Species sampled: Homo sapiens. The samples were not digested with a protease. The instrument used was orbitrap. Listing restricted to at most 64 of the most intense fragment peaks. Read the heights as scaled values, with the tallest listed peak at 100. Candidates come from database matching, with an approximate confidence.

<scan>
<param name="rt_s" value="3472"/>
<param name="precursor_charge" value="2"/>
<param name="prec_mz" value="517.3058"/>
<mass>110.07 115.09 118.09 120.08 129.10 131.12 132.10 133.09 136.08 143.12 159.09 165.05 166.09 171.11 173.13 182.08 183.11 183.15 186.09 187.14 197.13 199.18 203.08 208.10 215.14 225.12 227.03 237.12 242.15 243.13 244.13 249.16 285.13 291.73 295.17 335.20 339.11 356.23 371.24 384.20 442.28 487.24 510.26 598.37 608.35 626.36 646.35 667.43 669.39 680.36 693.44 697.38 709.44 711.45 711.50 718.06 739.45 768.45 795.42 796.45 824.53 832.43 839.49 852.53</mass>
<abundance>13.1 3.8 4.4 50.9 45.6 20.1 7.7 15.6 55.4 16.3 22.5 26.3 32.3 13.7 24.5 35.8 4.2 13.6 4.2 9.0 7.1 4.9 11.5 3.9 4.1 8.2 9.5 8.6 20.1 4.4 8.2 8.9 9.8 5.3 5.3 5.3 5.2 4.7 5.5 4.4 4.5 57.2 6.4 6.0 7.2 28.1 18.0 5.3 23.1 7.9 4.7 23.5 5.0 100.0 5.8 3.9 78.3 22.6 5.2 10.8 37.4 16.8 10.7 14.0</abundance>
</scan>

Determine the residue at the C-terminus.
Y, that is, tyrosine.

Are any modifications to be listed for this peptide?
No, nothing to report.

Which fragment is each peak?
y1: 182.08
y2: 295.17
b2: 215.14
b3: 371.24
b4: 442.28
b6: 626.36
b7: 739.45
b8: 852.53
b2-H2O: 197.13
b6-H2O: 608.35
a2: 187.14
a6: 598.37
a7: 711.45
a8: 824.53
immonium Y: 136.08

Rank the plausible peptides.
* TLRAPSLLY | 0.99

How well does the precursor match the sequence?
The deviation from the calculated m/z of 517.3057 is +0.3 ppm.

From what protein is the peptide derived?
Activating signal cointegrator 1 complex subunit 1 (ASCC1, Q8N9N2), residues 62 to 70.